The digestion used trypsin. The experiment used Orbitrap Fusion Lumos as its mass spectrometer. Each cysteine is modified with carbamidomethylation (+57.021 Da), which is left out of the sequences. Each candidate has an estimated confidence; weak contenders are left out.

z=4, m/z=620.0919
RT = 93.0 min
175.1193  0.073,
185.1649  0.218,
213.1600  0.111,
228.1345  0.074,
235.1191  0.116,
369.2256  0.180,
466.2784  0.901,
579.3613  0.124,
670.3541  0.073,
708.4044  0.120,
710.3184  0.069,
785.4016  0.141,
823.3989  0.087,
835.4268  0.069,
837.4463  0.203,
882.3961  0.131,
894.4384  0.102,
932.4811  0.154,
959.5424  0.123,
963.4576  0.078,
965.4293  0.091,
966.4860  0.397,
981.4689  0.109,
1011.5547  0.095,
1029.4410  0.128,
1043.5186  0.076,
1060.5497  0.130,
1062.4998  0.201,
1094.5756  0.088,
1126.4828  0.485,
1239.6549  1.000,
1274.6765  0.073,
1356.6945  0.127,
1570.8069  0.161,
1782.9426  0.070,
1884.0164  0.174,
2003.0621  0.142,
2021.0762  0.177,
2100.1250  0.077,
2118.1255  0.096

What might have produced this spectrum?
VLFPHTLVTLDFKEEELPPPR [99%]

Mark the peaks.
{"y1": 175.1193, "a2": 185.1649, "b2": 213.1600, "internal-PH": 235.1191, "y3": 369.2256, "y4": 466.2784, "y5": 579.3613, "y6": 708.4044, "y7": 837.4463, "y8": 966.4860, "y9": 1094.5756, "y11": 1356.6945, "y13": 1570.8069, "y16": 1884.0164, "y17-H2O": 2003.0621, "y17": 2021.0762, "y18-H2O": 2100.1250, "y18": 2118.1255}

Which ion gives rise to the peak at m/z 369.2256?
The m/z 369.2256 peak is y3, meaning the last 3 residues (PPR), charge 1+.

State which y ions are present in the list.
y1, y3, y4, y5, y6, y7, y8, y9, y11, y13, y16, y17 and y18.

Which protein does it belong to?
Thioredoxin domain-containing protein (g.19013, A0A1B6F5V9, Cuerna arida), residues 333 to 353; it is shared, with other genes numbering 1.

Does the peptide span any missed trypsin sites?
1 skipped, after K13.